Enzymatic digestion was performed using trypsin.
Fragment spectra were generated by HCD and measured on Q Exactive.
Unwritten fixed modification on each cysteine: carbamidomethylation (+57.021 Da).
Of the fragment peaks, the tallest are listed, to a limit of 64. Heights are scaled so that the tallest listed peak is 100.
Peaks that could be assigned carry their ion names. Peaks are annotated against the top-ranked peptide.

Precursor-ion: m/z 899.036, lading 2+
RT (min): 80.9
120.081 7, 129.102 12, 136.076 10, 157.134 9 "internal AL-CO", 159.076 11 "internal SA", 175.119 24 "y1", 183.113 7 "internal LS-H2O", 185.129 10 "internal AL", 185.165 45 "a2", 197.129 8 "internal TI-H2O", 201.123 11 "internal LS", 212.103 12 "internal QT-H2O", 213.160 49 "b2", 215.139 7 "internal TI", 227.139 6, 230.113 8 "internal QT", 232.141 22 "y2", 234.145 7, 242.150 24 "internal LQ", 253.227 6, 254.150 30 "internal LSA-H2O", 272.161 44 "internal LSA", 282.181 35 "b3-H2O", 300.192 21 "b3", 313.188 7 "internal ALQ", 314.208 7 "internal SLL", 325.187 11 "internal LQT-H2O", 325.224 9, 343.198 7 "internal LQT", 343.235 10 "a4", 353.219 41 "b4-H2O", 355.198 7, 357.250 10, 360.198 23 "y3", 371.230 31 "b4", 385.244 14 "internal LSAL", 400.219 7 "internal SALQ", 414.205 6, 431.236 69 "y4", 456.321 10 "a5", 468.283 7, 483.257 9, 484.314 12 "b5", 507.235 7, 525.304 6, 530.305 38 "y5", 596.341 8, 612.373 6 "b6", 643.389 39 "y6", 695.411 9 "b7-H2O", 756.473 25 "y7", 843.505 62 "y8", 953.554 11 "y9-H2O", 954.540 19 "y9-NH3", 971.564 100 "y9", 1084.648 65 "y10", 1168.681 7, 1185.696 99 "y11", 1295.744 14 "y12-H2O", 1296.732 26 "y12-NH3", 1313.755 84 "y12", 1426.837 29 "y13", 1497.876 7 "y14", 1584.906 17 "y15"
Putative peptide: VLSALQTIQSLLVAQGR
Posterior probability: 0.99
PTMs: none
Backbone bonds with an ion: 15 of 16
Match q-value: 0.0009
Order not shown by the fragments: V1-L2